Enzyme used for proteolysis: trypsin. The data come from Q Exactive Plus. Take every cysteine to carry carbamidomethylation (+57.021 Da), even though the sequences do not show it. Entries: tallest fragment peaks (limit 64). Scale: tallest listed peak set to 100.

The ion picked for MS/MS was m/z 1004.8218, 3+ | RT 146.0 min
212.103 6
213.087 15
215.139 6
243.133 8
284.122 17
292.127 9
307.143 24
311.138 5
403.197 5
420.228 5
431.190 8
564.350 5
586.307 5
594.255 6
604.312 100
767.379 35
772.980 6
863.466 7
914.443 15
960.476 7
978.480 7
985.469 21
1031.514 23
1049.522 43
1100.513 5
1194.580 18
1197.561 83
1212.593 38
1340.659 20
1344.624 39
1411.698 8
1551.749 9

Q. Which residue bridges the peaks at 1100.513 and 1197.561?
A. Difference 97.048, in line with proline (P) (residue mass 97.053).

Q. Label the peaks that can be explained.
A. [(307.143, "y2"), (420.228, "y3"), (604.312, "y5"), (767.379, "y6"), (914.443, "y7"), (985.469, "y8"), (1100.513, "y9"), (1197.561, "y10"), (1344.624, "y11"), (243.133, "b2"), (863.466, "b7"), (978.480, "b8"), (1049.522, "b9"), (1212.593, "b10"), (1340.659, "b11"), (1411.698, "b12"), (403.197, "y3-NH3"), (586.307, "y5-H2O"), (960.476, "b8-H2O"), (1031.514, "b9-H2O"), (1194.580, "b10-H2O"), (1551.749, "b14-H2O"), (215.139, "a2"), (213.087, "PD internal"), (284.122, "PDA internal"), (292.127, "YQ internal"), (311.138, "FY internal"), (431.190, "FPDA internal"), (594.255, "PDAFY internal")]

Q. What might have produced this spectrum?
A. ELILEHQDAYQAGTVFPDAFYPSICK
Chance of being right: 0.99

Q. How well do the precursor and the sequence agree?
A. The theoretical value, m/z 1004.8198, yields a relative error of +2.0 ppm.